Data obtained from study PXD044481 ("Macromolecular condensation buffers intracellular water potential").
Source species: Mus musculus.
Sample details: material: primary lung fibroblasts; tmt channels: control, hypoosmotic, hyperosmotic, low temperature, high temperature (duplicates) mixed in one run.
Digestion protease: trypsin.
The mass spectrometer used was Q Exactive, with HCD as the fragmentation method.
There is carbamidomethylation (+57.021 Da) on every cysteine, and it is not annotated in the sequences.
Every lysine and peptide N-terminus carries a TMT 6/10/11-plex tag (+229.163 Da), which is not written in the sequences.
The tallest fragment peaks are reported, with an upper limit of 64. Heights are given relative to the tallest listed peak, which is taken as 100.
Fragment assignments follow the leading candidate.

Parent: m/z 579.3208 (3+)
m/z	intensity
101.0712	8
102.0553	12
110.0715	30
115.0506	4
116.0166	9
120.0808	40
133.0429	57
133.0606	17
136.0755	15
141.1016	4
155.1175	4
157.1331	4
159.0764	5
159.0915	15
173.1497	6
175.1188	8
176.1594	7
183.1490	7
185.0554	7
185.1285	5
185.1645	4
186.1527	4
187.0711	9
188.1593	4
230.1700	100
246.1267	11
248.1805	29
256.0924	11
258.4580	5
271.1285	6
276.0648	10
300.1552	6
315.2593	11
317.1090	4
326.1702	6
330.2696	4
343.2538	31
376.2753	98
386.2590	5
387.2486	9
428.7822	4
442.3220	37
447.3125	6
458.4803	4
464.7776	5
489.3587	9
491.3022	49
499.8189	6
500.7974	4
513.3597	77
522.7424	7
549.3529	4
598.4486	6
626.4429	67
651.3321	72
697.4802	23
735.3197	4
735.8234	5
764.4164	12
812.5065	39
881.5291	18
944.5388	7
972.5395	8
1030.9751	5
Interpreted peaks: imm. C(cam) at 133.04 | int. AL-CO at 157.13 | int. AD-CO at 159.08 | int. AL at 185.13 | int. AD at 187.07 | intact tag at 230.17 | int. DC at 276.06 | int. LAD at 300.16 | a1 at 315.26 | y3^2 at 326.17 | b1 at 343.25 | y1 at 376.28 | b2 at 442.32 | y2 at 491.30 | b3 at 513.36 | a4 at 598.45 | b4 at 626.44 | y3 at 651.33 | b5 at 697.48 | y4 at 764.42 | b6 at 812.51 | a7 at 944.54 | b7 at 972.54
Likeliest peptide: LVALADCLCDK
Est. probability: 0.99
Mods: only the fixed ones | Theoretical neutral mass: 1734.9414 Da | Error: -0.5 ppm | Backbone bonds with an ion: 10 of 10 | Residues whose order the peaks leave open: none